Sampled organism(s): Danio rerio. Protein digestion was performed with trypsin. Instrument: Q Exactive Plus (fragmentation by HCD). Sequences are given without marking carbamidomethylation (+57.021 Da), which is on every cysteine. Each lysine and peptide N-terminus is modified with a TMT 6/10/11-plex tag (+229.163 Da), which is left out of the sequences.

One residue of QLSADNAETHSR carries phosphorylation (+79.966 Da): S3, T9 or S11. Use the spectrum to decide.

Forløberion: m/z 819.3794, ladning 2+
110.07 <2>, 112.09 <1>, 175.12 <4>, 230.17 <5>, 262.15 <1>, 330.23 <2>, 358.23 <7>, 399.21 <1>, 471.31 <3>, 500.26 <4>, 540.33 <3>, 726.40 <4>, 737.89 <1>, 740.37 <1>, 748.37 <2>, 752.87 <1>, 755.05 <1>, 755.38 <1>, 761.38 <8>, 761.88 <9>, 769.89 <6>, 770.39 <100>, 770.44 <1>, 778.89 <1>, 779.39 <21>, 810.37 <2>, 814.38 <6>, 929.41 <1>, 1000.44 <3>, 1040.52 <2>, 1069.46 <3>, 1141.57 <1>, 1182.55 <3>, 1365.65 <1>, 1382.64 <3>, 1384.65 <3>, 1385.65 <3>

Position of the modification: S3. Written out: QLS[+79.9663]ADNAETHSR. With the modification on S3 there is a fit to y4 at 500.26, y7 at 814.38 and y9 at 1000.44; with it on T9 there is not. Checked against y4 at 500.26, y7 at 814.38 and y9 at 1000.44: S3 fits, no fit for S11.

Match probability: 99%
Annotated peaks: 110.07 H immonium, 112.09 R-NH3 immonium, 175.12 y1, 230.17 tag ion, 262.15 y2, 330.23 a1, 358.23 b1, 399.21 y3, 471.31 b2, 500.26 y4, 540.33 b3-H3PO4, 726.40 b5-H3PO4, 770.39 precursor-H3PO4²⁺, 810.37 precursor-H2O²⁺, 814.38 y7, 929.41 y8, 1000.44 y9, 1040.52 b8-H3PO4, 1069.46 y10-H3PO4, 1141.57 b9-H3PO4, 1182.55 y11-H3PO4, 1365.65 b11-H3PO4